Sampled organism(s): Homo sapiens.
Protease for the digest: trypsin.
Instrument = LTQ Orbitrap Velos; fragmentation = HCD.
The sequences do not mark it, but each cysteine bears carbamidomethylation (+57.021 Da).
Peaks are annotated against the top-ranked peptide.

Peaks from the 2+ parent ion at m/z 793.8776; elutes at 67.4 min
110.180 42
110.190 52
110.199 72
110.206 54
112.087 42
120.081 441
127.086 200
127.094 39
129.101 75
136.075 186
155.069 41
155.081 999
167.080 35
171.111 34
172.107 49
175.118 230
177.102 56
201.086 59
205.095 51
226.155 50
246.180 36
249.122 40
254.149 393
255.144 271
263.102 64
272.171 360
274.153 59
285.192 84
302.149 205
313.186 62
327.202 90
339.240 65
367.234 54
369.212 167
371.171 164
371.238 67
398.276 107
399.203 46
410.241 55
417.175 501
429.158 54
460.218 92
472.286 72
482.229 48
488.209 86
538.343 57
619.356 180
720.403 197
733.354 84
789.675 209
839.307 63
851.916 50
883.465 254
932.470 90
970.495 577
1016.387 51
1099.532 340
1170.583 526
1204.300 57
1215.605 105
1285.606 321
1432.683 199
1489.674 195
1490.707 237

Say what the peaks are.
imm(R-NH3) 112.087 | imm(F) 120.081 | a2 127.086 | imm(Y) 136.075 | b2 155.081 | y1 175.118 | int. GF-CO 177.102 | int. AE 201.086 | int. GF 205.095 | int. TF 249.122 | y2-NH3 255.144 | int. FD 263.102 | y2 272.171 | a3 274.153 | b3 302.149 | y3 371.238 | b4 417.175 | a5 460.218 | y4 472.286 | b5 488.209 | y5 619.356 | y6 720.403 | y7 883.465 | y8 970.495 | y9 1099.532 | y10 1170.583 | y11 1285.606 | y12 1432.683

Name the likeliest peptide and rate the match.
PGFDAESYTFTVPR (confidence 99%)

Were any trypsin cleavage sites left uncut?
None were missed.

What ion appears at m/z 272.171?
The ion y2 accounts for m/z 272.171: the last 2 residues (PR), charge 1+.

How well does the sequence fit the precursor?
The expected m/z is 793.8779, making the error -0.4 ppm.